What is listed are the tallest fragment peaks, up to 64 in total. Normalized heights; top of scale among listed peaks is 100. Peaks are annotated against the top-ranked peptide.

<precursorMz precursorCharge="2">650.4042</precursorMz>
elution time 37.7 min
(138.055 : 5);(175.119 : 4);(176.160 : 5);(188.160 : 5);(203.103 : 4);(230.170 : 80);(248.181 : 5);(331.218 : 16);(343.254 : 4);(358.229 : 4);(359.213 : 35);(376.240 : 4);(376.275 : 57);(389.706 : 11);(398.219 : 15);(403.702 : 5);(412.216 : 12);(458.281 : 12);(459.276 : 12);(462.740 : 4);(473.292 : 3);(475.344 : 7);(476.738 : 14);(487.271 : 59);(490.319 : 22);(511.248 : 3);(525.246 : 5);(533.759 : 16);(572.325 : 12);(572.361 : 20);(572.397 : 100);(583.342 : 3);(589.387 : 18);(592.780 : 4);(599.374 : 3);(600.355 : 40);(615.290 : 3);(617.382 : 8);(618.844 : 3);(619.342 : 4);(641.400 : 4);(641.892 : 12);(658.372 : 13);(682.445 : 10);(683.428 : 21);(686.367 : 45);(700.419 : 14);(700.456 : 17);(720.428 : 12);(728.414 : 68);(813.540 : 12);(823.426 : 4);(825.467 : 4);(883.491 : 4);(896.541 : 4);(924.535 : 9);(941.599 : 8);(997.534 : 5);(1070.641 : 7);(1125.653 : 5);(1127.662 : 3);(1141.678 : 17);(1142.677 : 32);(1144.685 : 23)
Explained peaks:
- y1, 376.28
- y2, 475.34
- y3, 572.40
- y4, 700.46
- y5, 813.54
- y6, 941.60
- b1, 359.21
- b2, 487.27
- b3, 600.36
- b4, 728.41
- b5, 825.47
- b6, 924.54
- y4-H2O, 682.45
- y4-NH3, 683.43
- a1, 331.22
- a2, 459.28
- a3, 572.36
- a4, 700.42
- a6, 896.54
- parent-H2O++, 641.40
- parent-NH3++, 641.89
- tag ion, 230.17
Likeliest peptide: [TMT6plex]-EQIQPVK[TMT6plex]
Confidence in the match: firm
Intensity explained: 61%
Bond coverage: 6 of 6
Protein match: Surfeit locus protein 6 homolog (Surf6, Q9VDS6)
Taxon: Drosophila melanogaster

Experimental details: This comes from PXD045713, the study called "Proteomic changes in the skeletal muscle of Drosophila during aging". Organism: Drosophila melanogaster. Thoraces (50 per sample) homogenised in 8 M urea, LysC/trypsin digestion, TMT 10-plex labelling, pooled, basic pH reverse-phase fractionation, acidic pH C18 nanoLC-MS/MS on Orbitrap Fusion, data-dependent HCD. Conditions of this sample: run type: fraction series; strain: w1118; material: thorax (skeletal muscle), male; mixed conditions: age 1 week and 8 weeks; fraction: 14. For digestion, trypsin was used. These are HCD spectra acquired on Orbitrap Fusion.